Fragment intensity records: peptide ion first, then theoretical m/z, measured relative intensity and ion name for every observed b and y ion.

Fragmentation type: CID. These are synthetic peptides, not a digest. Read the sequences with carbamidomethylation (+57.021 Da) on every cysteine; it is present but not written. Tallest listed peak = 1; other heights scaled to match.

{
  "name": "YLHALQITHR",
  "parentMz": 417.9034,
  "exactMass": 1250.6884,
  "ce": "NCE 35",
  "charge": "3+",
  "mz": [156.593, 175.119, 207.116, 243.129, 263.658, 277.155, 299.671, 312.178, 327.688, 363.700, 384.230, 413.226, 414.214, 419.748, 420.242, 470.766, 485.251, 488.278, 526.310, 539.296, 544.820, 598.335, 654.368, 726.393, 767.452, 838.489, 839.477, 940.525],
  "intensity": [0.01, 0.10, 0.07, 0.01, 0.04, 0.11, 0.02, 0.13, 0.02, 0.16, 0.03, 0.23, 0.01, 0.01, 0.01, 0.04, 0.03, 1.00, 0.52, 0.02, 0.10, 0.05, 0.03, 0.11, 0.02, 0.01, 0.02, 0.01],
  "ion": ["y2++", "y1", "y3++", "b4++", "y4++", "b2", "b5++", "y2", "y5++", "b6++", "y6++", "y3", "b3", "y7++", "b7++", "b8++", "b4", "y8++", "y4", "b9++", "y9++", "b5", "y5", "b6", "y6", "y7", "b7", "b8"]
}

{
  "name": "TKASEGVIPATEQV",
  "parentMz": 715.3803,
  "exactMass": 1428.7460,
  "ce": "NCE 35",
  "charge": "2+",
  "mz": [230.150, 246.145, 301.187, 375.187, 388.219, 442.248, 476.235, 517.262, 528.290, 547.272, 574.283, 592.812, 644.325, 656.841, 664.856, 673.352, 757.409, 786.436, 856.477, 883.488, 913.499, 954.525, 1042.542, 1055.573, 1129.573, 1184.616, 1200.611, 1312.674],
  "intensity": [0.01, 0.01, 0.01, 0.01, 0.01, 0.01, 0.02, 0.02, 0.01, 0.01, 0.01, 0.01, 0.91, 0.11, 0.01, 0.19, 0.20, 1.00, 0.01, 0.01, 0.02, 0.05, 0.01, 0.03, 0.01, 0.06, 0.02, 0.01],
  "ion": ["b2", "y2", "b3", "y3", "b4", "b9++", "y4", "b5", "b11++", "y5", "b6", "b12++", "y6", "b13++", "y13++", "b7", "y7", "b8", "y8", "b9", "y9", "b10", "y10", "b11", "y11", "b12", "y12", "b13"]
}

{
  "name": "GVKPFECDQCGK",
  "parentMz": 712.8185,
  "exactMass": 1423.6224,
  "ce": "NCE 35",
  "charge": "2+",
  "mz": [204.134, 285.192, 364.165, 382.245, 448.665, 467.210, 492.223, 522.200, 529.313, 531.240, 570.726, 607.250, 611.255, 634.774, 639.766, 658.356, 684.308, 767.281, 818.387, 896.324, 933.413, 1043.392, 1061.472, 1140.445, 1221.503, 1268.540, 1278.524],
  "intensity": [0.01, 0.01, 0.02, 0.01, 0.01, 0.01, 0.06, 0.01, 0.01, 0.01, 0.07, 0.02, 0.01, 0.37, 0.01, 0.04, 0.01, 0.07, 0.01, 0.04, 0.09, 0.03, 0.01, 1.00, 0.02, 0.01, 0.01],
  "ion": ["y2", "b3", "y3", "b4", "y7++", "b8++", "y4", "y8++", "b5", "b9++", "y9++", "y5", "b10++", "y10++", "b11++", "b6", "y11++", "y6", "b7", "y7", "b8", "y8", "b9", "y9", "b10", "y10", "b11"]
}

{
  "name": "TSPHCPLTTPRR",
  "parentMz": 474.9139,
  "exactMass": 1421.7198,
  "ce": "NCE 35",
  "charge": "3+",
  "mz": [166.114, 175.119, 189.087, 212.103, 265.164, 286.140, 331.220, 340.645, 420.756, 423.199, 428.273, 498.234, 500.771, 529.320, 569.301, 583.229, 617.827, 624.811, 630.368, 661.343, 793.366, 894.414, 995.461],
  "intensity": [0.01, 0.01, 0.06, 0.01, 0.02, 0.01, 0.01, 0.01, 0.05, 0.04, 0.01, 0.01, 0.30, 0.01, 0.23, 0.02, 1.00, 0.01, 0.01, 0.02, 0.01, 0.01, 0.01],
  "ion": ["y2++", "y1", "b2", "b4++", "y4++", "b3", "y2", "b6++", "y7++", "b4", "y3", "b9++", "y8++", "y4", "y9++", "b5", "y10++", "b11++", "y5", "y11++", "b7", "b8", "b9"]
}

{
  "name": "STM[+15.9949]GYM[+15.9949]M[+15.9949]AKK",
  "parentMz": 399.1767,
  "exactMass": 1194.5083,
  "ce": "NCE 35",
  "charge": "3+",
  "mz": [138.108, 147.113, 189.087, 247.144, 275.208, 320.661, 346.245, 393.144, 430.704, 493.280, 504.222, 525.209, 554.745, 556.207, 640.316, 703.243, 803.379, 850.278, 860.400, 921.315],
  "intensity": [0.01, 0.02, 0.10, 0.01, 0.01, 0.04, 0.02, 0.88, 0.31, 0.03, 1.00, 0.06, 0.09, 0.03, 0.01, 0.01, 0.01, 0.01, 0.01, 0.01],
  "ion": ["y2++", "y1", "b2", "y4++", "y2", "y5++", "y3", "b4", "y7++", "y4", "y8++", "b9++", "y9++", "b5", "y5", "b6", "y6", "b7", "y7", "b8"]
}

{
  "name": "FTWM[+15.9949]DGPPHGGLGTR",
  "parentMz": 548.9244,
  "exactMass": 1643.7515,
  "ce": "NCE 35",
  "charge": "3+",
  "mz": [167.098, 175.119, 249.123, 252.150, 276.167, 333.188, 349.191, 397.717, 435.203, 446.243, 446.272, 474.754, 503.294, 532.268, 543.229, 560.315, 571.740, 582.238, 600.251, 605.785, 656.793, 685.303, 697.265, 697.374, 698.825, 735.827, 749.349, 754.286, 794.427, 851.339, 891.480, 948.392, 948.501, 1063.528, 1085.451, 1210.563],
  "intensity": [0.01, 0.01, 0.08, 0.01, 0.01, 0.01, 0.03, 0.02, 0.02, 0.50, 0.50, 0.44, 0.05, 0.17, 0.05, 0.06, 0.01, 0.03, 0.01, 0.18, 0.02, 0.02, 0.12, 0.12, 1.00, 0.01, 0.13, 0.21, 0.02, 0.01, 0.01, 0.02, 0.02, 0.01, 0.01, 0.01],
  "ion": ["y3++", "y1", "b2", "y5++", "y2", "y3", "y7++", "y8++", "b3", "y9++", "y4", "y10++", "y5", "y11++", "b9++", "y6", "b10++", "b4", "b11++", "y12++", "b12++", "b13++", "b5", "y7", "y13++", "b14++", "y14++", "b6", "y8", "b7", "y9", "b8", "y10", "y11", "b9", "y12"]
}